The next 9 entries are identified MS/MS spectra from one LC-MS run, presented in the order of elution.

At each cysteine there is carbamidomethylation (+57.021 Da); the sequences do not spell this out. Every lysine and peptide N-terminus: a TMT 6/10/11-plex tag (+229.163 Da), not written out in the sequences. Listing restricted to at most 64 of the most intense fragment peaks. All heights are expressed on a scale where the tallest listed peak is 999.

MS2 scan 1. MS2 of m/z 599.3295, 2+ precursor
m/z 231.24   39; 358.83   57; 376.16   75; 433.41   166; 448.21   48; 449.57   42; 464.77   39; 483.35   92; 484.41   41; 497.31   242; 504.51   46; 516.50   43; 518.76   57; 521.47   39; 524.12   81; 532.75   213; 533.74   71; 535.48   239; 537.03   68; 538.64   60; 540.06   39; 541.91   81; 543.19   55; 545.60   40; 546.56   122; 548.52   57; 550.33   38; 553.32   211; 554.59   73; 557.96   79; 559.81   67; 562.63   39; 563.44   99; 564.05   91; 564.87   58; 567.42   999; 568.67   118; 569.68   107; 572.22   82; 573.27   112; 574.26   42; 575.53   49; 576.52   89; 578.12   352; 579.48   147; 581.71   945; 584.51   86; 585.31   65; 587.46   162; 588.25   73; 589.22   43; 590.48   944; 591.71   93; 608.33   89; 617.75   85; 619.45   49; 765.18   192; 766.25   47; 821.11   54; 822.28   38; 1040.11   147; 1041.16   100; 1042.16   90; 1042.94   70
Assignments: y2 at 433.41, y3 at 548.52, y4 at 619.45, b3 at 579.48, p-H2O++ at 590.48
Peptide candidates:
#1 FSDADGK [0.98]
Chemical formula: C47[13C]8H86N10[15N]2O17
Calculated mass: 1196.6443 Da
Mass error: +0.1 ppm
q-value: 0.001
Source protein: E3 ubiquitin-protein ligase RNF220 (RNF220, Q5VTB9)

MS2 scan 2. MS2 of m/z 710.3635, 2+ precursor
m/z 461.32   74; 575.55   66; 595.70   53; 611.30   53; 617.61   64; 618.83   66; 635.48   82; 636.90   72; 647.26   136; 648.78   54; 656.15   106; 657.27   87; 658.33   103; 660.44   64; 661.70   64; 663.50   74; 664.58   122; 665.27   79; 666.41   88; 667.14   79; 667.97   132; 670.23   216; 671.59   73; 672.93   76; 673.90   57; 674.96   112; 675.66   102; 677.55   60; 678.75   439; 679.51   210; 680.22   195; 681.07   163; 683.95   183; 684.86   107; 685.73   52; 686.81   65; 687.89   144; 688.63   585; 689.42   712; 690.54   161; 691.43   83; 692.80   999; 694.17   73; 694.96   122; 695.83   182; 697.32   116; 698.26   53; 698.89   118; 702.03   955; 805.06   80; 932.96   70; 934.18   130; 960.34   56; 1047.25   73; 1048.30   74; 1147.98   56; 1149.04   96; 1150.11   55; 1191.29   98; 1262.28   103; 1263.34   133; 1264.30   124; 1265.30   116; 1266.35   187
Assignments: b3 at 461.32, b4 at 647.26
Peptide candidates:
#1 GSSWSAQNTPR [0.90]
Chemical formula: C57[13C]4H95N18[15N]O20
Calculated mass: 1418.7105 Da
Mass error: +1.3 ppm
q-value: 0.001
Source protein: Protein virilizer homolog (VIRMA, Q69YN4)

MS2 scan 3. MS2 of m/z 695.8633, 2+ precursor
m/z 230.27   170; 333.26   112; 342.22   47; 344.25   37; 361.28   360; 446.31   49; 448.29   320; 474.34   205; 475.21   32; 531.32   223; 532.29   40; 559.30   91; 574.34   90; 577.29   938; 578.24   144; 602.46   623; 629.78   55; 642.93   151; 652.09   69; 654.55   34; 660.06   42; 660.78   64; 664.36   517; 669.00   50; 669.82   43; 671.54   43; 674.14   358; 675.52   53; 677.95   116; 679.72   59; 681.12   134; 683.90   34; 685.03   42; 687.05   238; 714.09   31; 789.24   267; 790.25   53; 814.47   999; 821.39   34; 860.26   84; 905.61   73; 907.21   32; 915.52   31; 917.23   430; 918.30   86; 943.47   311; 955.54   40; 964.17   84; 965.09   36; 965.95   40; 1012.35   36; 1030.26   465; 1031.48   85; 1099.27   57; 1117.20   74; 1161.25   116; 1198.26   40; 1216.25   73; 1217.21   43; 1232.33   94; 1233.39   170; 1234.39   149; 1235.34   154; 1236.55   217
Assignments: y4 at 448.29, y5 at 577.29, y7 at 789.24, y8 at 860.26, y9 at 917.23, b2 at 474.34, b3 at 531.32, b4 at 602.46, b6 at 814.47, b7 at 943.47, y3-NH3 at 344.25, y5-H2O at 559.30, a1 at 333.26, a2 at 446.31, a4 at 574.34, a7 at 915.52, y3 or b1 at 361.28, y10 or b8 at 1030.26, p-H2O++ at 687.05, b2 13C at 475.21, b3 13C at 532.29, y5 13C at 578.24, y7 13C at 790.25, y9 13C at 918.30
Peptide candidates:
#1 MLGAPDESSVR [0.99]
Chemical formula: C55[13C]4H100N15[15N]O20S
Calculated mass: 1389.7125 Da
Mass error: -0.3 ppm
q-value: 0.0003
Source protein: Kinesin-like protein KIF21A (KIF21A, Q7Z4S6)

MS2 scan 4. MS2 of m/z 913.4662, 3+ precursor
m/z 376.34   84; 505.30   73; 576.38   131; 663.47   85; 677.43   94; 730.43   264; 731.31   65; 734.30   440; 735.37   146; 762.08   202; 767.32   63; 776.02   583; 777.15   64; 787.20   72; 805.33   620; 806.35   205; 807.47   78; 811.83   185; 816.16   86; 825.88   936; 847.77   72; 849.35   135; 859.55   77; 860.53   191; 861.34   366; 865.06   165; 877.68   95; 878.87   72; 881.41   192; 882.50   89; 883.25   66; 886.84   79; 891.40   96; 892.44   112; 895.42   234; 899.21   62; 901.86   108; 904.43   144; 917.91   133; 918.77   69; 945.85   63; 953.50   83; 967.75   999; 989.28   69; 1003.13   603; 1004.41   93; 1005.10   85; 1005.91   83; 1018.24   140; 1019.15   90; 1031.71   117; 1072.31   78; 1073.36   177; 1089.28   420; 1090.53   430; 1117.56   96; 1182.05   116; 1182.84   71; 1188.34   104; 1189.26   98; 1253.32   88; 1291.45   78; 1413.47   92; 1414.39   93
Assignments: y1 at 376.34, y2 at 505.30, y3 at 576.38, y4 at 677.43, y5 at 734.30, y6 at 805.33, y7 at 904.43, y8 at 1018.24, y9 at 1089.28, y10 at 1188.34, y11++ at 663.47, y17++ at 1005.10, b5 at 730.43, b8 at 989.28, b10 at 1253.32, b11 at 1413.47, b12++ at 776.02, b13++ at 825.88, b14++ at 861.34, b15++ at 917.91, b16++ at 967.75, b17++ at 1003.13, b18++ at 1031.71, b20++ at 1117.56, b21++ at 1182.05, y6-H2O at 787.20, b5 13C at 731.31, y5 13C at 735.37, y6 13C at 806.35, y8 13C at 1019.15, y10 13C at 1189.26, b11 13C at 1414.39
Peptide candidates:
#1 AQVSDSATYTCHVANVAGTAEK [0.99]
Chemical formula: C110[13C]8H190N30[15N]2O40S
Calculated mass: 2737.3747 Da
Mass error: +0.8 ppm
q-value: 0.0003
Source protein: Hemicentin-1 (HMCN1, Q96RW7)

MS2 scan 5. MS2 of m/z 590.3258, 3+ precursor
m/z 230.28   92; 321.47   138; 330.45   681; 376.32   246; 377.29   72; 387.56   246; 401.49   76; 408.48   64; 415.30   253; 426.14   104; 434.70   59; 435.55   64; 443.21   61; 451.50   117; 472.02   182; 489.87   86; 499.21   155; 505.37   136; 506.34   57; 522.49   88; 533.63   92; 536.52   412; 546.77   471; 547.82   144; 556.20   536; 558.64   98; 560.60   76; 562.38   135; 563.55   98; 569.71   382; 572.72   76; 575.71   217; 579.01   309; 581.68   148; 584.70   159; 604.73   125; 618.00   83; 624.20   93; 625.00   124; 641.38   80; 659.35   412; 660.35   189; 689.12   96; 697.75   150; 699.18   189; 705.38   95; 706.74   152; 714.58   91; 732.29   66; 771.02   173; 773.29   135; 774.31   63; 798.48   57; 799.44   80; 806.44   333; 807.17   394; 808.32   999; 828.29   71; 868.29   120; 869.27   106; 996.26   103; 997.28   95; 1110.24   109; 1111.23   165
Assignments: y1 at 376.32, y2 at 505.37, y3 at 562.38, y4 at 659.35, y4++ at 330.45, y5 at 773.29, y5++ at 387.56, y6++ at 451.50, b4 at 705.38, b5 at 868.29, b5++ at 434.70, b6++ at 499.21, b7++ at 556.20, b10++ at 697.75, y4-H2O at 641.38, b6-H2O++ at 489.87, b7-H2O++ at 546.77, p-H2O+++ at 584.70, y2 13C at 506.34, y4 13C at 660.35, y5 13C at 774.31
Peptide candidates:
#1 FLNTYQNPGEK [0.99]
Chemical formula: C75[13C]8H127N17[15N]2O23
Calculated mass: 1767.9561 Da
Mass error: -0.3 ppm
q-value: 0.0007
Source protein: Paraneoplastic antigen Ma1 (PNMA1, Q8ND90)

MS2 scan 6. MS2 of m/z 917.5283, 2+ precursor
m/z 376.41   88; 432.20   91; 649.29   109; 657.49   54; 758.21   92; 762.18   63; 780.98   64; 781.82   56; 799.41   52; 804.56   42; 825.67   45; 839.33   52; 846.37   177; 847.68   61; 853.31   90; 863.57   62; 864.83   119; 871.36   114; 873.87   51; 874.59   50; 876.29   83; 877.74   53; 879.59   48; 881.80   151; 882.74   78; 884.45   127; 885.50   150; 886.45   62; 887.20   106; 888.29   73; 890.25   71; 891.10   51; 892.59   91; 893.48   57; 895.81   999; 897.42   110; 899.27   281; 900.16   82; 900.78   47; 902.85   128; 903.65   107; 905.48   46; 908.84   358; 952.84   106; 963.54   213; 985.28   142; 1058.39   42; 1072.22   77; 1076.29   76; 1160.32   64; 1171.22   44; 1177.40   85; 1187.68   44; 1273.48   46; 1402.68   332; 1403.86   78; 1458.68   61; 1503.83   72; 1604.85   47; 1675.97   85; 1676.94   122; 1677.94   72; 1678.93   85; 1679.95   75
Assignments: y1 at 376.41, y3 at 649.29, y5 at 876.29, y6 at 963.54, y8 at 1177.40, y10 at 1402.68, y11 at 1503.83, b2 at 432.20, b4 at 657.49, b5 at 758.21, b6 at 871.36, b11 at 1458.68, y7-H2O at 1058.39, b6-H2O at 853.31, p-H2O++ at 908.84, y10 13C at 1403.86
Peptide candidates:
#1 TTPQTLSNLCLK [0.99]
Chemical formula: C74[13C]8H142N18[15N]2O24S
Calculated mass: 1833.0436 Da
Mass error: -0.8 ppm
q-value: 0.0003
Source protein: Protein argonaute-2 (AGO2, Q9UKV8)

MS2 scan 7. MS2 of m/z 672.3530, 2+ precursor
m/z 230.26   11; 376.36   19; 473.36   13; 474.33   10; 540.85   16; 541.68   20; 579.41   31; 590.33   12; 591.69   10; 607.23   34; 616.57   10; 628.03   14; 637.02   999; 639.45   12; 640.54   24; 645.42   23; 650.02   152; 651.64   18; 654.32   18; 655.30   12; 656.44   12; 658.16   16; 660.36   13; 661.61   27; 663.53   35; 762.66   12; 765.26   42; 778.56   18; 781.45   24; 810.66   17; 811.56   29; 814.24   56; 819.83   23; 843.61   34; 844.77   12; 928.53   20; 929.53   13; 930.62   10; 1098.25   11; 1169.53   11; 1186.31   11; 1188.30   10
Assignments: y5 at 579.41, b3 at 650.02, b4 at 765.26, p-H2O++ at 663.53
Peptide candidates:
#1 CFLDSAFVR [0.90]
Chemical formula: C58[13C]4H95N14[15N]O16S
Calculated mass: 1342.6906 Da
Mass error: +0.6 ppm
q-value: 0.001
Source protein: Voltage-dependent T-type calcium channel subunit alpha-1H (CACNA1H, O95180)

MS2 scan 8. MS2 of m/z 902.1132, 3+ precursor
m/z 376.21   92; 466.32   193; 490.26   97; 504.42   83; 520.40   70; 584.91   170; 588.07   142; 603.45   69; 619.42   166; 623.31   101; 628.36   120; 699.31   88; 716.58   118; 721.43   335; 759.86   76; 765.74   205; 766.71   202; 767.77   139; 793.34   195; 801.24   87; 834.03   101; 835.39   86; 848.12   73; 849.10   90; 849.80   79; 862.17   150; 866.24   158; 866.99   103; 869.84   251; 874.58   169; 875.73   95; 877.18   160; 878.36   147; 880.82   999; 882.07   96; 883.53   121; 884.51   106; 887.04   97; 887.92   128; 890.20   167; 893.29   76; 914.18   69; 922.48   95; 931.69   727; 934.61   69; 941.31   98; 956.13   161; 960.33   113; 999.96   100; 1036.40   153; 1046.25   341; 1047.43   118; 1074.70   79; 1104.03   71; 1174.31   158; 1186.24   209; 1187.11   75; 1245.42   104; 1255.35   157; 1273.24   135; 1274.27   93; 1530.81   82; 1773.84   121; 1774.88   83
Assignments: y1 at 376.21, y2 at 490.26, y5 at 834.03, y6 at 931.69, y6++ at 466.32, y7 at 1046.25, y8 at 1174.31, y9 at 1245.42, y9++ at 623.31, y10++ at 716.58, y11++ at 759.86, y13++ at 874.58, b5 at 793.34, b8 at 1186.24, b9 at 1273.24, b11++ at 765.74, b13++ at 887.04, y6-NH3 at 914.18, b9-H2O at 1255.35, b9-H2O++ at 628.36, b10-H2O++ at 721.43, b6 or y14++ at 956.13, y7 13C at 1047.43, b8 13C at 1187.11, b9 13C at 1274.27
Peptide candidates:
#1 TTFDVYTESWAQDPSQENK [0.99]
Chemical formula: C114[13C]8H180N26[15N]2O41
Calculated mass: 2703.3070 Da
Mass error: +4.0 ppm
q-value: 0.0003
Source protein: Bile salt-activated lipase (CEL, P19835)

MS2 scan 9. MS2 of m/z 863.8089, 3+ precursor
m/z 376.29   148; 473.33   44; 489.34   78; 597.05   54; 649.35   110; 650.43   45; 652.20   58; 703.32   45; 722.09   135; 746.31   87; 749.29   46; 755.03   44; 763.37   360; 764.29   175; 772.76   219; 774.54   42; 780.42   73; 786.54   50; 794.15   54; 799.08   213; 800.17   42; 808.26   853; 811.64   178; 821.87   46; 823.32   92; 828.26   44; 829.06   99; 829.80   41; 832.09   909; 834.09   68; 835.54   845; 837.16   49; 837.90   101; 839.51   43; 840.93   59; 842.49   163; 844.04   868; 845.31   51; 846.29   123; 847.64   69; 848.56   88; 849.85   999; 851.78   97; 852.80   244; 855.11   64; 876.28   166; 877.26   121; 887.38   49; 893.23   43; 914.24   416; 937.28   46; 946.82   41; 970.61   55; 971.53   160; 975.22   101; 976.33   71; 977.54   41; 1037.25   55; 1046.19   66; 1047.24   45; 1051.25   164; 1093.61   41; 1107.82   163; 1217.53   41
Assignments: y1 at 376.29, y2 at 489.34, y3 at 649.35, y4 at 763.37, y16++ at 970.61, b9++ at 597.05, b11++ at 722.09, b12++ at 772.76, b13++ at 808.26, b15++ at 914.24, b17++ at 1051.25, b18++ at 1107.82, y4-NH3 at 746.31, b14-H2O++ at 848.56, y5 or y14++ at 876.28, y4 13C at 764.29
Peptide candidates:
#1 RTYTSVGPTYSTAVLNCLK [0.99]
Chemical formula: C109[13C]8H191N27[15N]2O34S
Calculated mass: 2588.4038 Da
Mass error: +0.4 ppm
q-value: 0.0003
Source protein: Dual specificity calcium/calmodulin-dependent 3',5'-cyclic nucleotide phosphodiesterase 1B (PDE1B, Q01064)

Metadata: This sample is of Homo sapiens origin. Sample conditions: run type: fraction series; material: hiPSC-derived pancreatic endocrine cells and adult pancreatic islets (mixed in TMT pool); extract: basic pH reversed-phase peptide fraction. Digestion of the proteins employed trypsin. MS instrument: Orbitrap Fusion | fragmentation: CID. Expect fragment mass errors of up to 0.5 m/z.